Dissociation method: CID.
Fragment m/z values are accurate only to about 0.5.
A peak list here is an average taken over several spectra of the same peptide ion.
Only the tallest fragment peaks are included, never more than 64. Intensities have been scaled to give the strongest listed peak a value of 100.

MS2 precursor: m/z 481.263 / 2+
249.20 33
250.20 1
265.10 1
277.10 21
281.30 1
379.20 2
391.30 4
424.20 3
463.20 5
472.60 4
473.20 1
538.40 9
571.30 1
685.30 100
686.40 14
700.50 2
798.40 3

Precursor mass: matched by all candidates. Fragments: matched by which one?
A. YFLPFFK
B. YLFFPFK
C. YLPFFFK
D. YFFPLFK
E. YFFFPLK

B, sequence YLFFPFK.

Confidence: 98%
Peak assignments: y5 at 685.30, a2 at 249.20, b2 at 277.10, y5 M+1 at 686.40, y4 at 538.40, y3 at 391.30, y6 at 798.40, b3 at 424.20, b4 at 571.30